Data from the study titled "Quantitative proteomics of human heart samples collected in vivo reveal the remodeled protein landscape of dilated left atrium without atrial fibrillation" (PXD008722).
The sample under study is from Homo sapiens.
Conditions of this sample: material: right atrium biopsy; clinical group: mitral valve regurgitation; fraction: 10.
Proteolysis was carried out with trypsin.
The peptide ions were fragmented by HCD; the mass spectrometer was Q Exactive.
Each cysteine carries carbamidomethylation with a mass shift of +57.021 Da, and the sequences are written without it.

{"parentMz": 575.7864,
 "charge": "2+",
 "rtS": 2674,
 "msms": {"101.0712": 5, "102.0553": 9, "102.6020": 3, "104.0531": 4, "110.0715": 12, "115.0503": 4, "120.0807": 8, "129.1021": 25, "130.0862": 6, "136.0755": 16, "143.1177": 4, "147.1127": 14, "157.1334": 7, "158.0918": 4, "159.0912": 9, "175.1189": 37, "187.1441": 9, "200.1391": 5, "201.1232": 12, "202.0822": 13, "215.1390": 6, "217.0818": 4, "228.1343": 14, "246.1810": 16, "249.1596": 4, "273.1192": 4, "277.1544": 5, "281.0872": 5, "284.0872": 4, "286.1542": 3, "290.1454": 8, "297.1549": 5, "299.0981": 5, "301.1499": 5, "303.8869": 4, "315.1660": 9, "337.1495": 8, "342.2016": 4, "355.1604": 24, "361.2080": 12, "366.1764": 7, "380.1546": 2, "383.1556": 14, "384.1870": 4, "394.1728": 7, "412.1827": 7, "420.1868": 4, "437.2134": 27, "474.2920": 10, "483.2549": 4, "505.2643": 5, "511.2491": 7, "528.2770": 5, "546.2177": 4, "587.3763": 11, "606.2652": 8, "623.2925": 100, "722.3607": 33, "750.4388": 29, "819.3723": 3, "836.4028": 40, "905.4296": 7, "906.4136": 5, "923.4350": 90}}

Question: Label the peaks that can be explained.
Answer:
* 175.1189 = y1 +R
* 290.1454 = y2 +D
* 437.2134 = y3 +F
* 623.2925 = y4 +W
* 722.3607 = y5 +V
* 836.4028 = y6 +N
* 923.4350 = y7 +S
* 115.0503 = b2 +GG
* 228.1343 = b3 +I
* 315.1660 = b4 +S
* 528.2770 = b6 +NV
* 158.0918 = y1-NH3
* 273.1192 = y2-NH3
* 420.1868 = y3-NH3
* 606.2652 = y4-NH3
* 819.3723 = y6-NH3
* 905.4296 = y7-H2O
* 906.4136 = y7-NH3
* 297.1549 = b4-H2O
* 412.1827 = b5-NH3
* 511.2491 = b6-NH3
* 200.1391 = a3
* 201.1232 = int(IS)
* 202.0822 = int(SN)
* 286.1542 = int(VW)
* 301.1499 = int(SNV)
* 120.0807 = F immonium
* 159.0912 = W immonium

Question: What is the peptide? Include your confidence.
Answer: GGISNVWFDR
Match confidence: 0.99